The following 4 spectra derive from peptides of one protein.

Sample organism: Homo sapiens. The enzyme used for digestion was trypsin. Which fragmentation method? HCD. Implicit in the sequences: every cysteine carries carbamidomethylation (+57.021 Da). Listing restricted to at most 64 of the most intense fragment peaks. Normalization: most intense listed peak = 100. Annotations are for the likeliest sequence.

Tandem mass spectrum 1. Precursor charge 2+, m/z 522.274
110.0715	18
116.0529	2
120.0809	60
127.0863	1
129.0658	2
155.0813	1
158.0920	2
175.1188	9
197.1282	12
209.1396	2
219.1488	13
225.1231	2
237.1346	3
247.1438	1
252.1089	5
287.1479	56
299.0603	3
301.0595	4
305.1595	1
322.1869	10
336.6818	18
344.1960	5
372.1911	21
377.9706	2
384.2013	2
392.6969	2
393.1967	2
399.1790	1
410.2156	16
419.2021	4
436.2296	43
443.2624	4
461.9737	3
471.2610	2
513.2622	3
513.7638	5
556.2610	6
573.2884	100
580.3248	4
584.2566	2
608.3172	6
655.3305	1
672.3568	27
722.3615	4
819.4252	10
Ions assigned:
175.1188 → y1+ +R
322.1869 → y2+ +F
436.2296 → y3+ +N
573.2884 → y4+ +H
287.1479 → y4++
672.3568 → y5+ +V
336.6818 → y5++
819.4252 → y6+ +F
410.2156 → y6++
225.1231 → b2+ +[Gln->pyro-Glu]-QI
372.1911 → b3+ +F
471.2610 → b4+ +V
608.3172 → b5+ +H
722.3615 → b6+ +N
158.0920 → y1-NH3+
305.1595 → y2-NH3+
419.2021 → y3-NH3+
556.2610 → y4-NH3+
655.3305 → y5-NH3+
197.1282 → a2+
344.1960 → a3+
443.2624 → a4+
580.3248 → a5+
513.7638 → p-NH3++
209.1396 → internal-VH-CO
219.1488 → internal-FV-CO
237.1346 → internal-VH
247.1438 → internal-FV
252.1089 → internal-HN
384.2013 → internal-FVH
399.1790 → internal-HNF
110.0715 → H immonium
120.0809 → F immonium
Best match: [Gln->pyro-Glu]-QIFVHNFR, near certain

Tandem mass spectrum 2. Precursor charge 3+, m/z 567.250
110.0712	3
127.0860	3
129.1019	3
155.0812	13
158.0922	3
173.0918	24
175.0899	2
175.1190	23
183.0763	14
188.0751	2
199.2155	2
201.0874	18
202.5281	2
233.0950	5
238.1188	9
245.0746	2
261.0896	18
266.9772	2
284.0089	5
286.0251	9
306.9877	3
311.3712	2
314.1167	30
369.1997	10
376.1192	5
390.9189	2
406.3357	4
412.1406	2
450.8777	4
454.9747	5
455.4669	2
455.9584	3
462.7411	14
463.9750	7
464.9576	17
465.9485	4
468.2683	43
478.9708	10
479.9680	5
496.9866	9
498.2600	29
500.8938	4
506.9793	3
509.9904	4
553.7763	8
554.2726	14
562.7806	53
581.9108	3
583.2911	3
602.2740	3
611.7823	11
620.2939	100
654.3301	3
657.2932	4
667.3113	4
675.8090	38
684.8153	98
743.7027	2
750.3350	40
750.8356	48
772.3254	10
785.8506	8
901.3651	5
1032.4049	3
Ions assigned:
175.1190 → y1+ +R
369.1997 → y3+ +GH
468.2683 → y4+ +V
583.2911 → y5+ +D
654.3301 → y6+ +A
462.7411 → y8++ +NR
498.2600 → y9++ +A
562.7806 → y10++ +E
620.2939 → y11++ +D
684.8153 → y12++ +E
750.3350 → y13++ +M
785.8506 → y14++ +A
201.0874 → b2+ +EA
158.0922 → y1-NH3+
553.7763 → y10-H2O++
554.2726 → y10-NH3++
611.7823 → y11-NH3++
675.8090 → y12-H2O++
183.0763 → b2-H2O+
314.1167 → b3-H2O+
173.0918 → a2+
233.0950 → internal-ME-CO
245.0746 → internal-ED
261.0896 → internal-ME
376.1192 → internal-MED
110.0712 → H immonium
750.8356 → y13++ 13C
Best match: EAMEDEANRADVGHR, near certain

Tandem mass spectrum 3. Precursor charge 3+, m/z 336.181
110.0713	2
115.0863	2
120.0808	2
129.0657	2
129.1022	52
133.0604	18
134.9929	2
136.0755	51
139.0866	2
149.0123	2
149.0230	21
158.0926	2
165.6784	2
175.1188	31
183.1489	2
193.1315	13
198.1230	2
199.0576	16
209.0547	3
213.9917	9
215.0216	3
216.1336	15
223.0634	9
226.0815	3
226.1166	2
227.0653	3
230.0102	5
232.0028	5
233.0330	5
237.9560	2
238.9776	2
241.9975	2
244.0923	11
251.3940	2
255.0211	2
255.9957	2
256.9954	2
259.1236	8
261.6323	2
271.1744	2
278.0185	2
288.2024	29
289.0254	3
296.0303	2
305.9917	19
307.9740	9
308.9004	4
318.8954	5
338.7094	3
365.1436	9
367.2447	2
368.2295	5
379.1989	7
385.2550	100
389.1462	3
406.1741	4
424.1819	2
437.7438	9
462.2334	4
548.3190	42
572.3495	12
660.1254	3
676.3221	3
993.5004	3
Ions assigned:
175.1188 → y1+ +R
288.2024 → y2+ +I
385.2550 → y3+ +P
193.1315 → y3++
548.3190 → y4+ +Y
338.7094 → y5++ +K
244.0923 → b2+ +DQ
158.0926 → y1-NH3+
271.1744 → y2-NH3+
367.2447 → y3-H2O+
368.2295 → y3-NH3+
437.7438 → y7-NH3++
226.0815 → b2-H2O+
227.0653 → b2-NH3+
198.1230 → internal-SK-H2O
216.1336 → internal-SK
379.1989 → internal-SKY
136.0755 → Y immonium
Best match: DQSKYPIR, near certain

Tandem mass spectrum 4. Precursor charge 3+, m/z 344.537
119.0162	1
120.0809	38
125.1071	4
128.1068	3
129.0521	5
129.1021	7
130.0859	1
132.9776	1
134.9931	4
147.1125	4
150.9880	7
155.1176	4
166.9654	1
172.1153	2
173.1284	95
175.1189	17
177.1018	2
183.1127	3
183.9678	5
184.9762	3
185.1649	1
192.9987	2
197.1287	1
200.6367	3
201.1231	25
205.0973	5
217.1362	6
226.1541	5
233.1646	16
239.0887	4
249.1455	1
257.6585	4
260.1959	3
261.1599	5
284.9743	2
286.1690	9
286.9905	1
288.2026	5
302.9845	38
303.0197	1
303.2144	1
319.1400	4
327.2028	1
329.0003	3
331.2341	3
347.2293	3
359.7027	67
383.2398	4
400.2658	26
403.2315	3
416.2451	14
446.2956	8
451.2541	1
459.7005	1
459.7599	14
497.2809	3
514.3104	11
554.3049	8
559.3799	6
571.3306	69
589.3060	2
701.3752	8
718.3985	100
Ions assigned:
175.1189 → y1+ +R
303.2144 → y2+ +K
400.2658 → y3+ +P
200.6367 → y3++
514.3104 → y4+ +N
257.6585 → y4++
571.3306 → y5+ +G
286.1690 → y5++
718.3985 → y6+ +F
359.7027 → y6++
416.2451 → y7++ +I
459.7599 → y8++ +S
201.1231 → b2+ +LS
383.2398 → y3-NH3+
497.2809 → y4-NH3+
249.1455 → y4-NH3++
554.3049 → y5-NH3+
701.3752 → y6-NH3+
183.1127 → b2-H2O+
173.1284 → a2+
177.1018 → internal-FG-CO
205.0973 → internal-FG
226.1541 → internal-PK
233.1646 → internal-IF-CO
261.1599 → internal-IF
319.1400 → internal-FGN
120.0809 → F immonium
Best match: LSIFGNPKR, near certain

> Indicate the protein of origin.
Melanoma-associated antigen E1 (MAGEE1, Q9HCI5).

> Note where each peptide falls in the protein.
DQSKYPIR (506-513), LSIFGNPKR (618-626), EAMEDEANRADVGHR (935-949), QIFVHNFR (950-957).

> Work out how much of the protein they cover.
Coverage 4% (40/957 residues).